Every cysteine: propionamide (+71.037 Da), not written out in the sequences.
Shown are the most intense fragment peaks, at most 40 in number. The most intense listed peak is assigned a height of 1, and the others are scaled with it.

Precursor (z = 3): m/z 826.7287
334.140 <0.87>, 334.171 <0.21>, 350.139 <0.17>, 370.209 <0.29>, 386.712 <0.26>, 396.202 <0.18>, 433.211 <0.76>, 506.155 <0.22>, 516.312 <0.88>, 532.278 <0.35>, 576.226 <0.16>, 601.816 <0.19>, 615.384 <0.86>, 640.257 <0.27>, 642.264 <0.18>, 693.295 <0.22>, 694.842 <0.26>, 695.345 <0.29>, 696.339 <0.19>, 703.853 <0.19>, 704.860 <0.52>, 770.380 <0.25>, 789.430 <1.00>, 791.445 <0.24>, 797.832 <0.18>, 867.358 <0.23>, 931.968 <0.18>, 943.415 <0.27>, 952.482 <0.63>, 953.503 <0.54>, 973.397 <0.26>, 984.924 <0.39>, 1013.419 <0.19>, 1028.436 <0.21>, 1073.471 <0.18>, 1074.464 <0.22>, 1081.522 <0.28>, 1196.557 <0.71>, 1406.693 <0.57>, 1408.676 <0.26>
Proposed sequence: GFEVVYM[+15.9949]TEPIDEYCVQQLK (0.99)
PTMs: oxidation on M7
Molecular formula: C111H168N24O36S2
Monoisotopic mass: 2477.1495 Da
Precursor error: +6.0 ppm
Bonds covered: 12 of 19
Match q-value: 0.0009
Precursor neutral mass: 2477.164 Da
Residues the ladder does not order: G1-E3, M7-T8, P10-I11, Q17-K20
Fragment matches:
* 334.140 = b3
* 370.209 = int(QQL)
* 386.712 = y6-NH3++
* 433.211 = b4
* 516.312 = y4
* 532.278 = b5
* 615.384 = y5
* 694.842 = y11-H2O++
* 695.345 = b6
* 703.853 = y11++
* 789.430 = y6
* 943.415 = b8
* 952.482 = y7
* 1081.522 = y8
* 1196.557 = y9
* 1406.693 = y11

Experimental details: The sample analysed here came from Homo sapiens. Sample details: material: cerebral cortex; clinical group: Alzheimer disease; extract: sarkosyl-insoluble fraction. Proteins were proteolysed with trypsin. Acquisition instrument: timsTOF Pro.